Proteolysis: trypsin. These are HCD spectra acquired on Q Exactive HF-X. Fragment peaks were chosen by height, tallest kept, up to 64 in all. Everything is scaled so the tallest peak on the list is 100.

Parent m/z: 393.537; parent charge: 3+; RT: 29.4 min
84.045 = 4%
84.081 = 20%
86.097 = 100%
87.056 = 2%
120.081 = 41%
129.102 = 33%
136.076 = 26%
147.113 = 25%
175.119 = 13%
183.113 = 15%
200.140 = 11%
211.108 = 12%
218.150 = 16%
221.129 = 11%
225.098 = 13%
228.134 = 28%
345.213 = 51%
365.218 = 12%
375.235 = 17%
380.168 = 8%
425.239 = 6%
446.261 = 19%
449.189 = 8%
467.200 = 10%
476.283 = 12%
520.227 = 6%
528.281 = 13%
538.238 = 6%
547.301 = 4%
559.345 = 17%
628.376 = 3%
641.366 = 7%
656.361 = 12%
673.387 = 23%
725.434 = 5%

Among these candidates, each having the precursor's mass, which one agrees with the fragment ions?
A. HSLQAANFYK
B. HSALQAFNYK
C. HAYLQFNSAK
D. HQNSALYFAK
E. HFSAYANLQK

The peptide is HQNSALYFAK (D). b and y ions matched to peaks: 2 for A, 2 for B, 2 for C, 9 for D and 1 for E.

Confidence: high
Peak annotations:
imm(Q-NH3)	84.05
imm(K-NH3)	84.08
imm(L/I)	86.10
imm(N)	87.06
imm(F)	120.08
y1-H2O	129.10
imm(Y)	136.08
y1	147.11
y3^2+	183.11
y2-H2O	200.14
y2	218.15
b4-H2O^2+	225.10
y3	365.22
b3	380.17
b4-H2O	449.19
b4	467.20
b5-H2O	520.23
y4	528.28
b5	538.24
y5	641.37
Likely interfering peptide: LNITPTK [z=2] - b2 228.13, y3 345.21, y4 446.26, y5 559.35, y6 673.39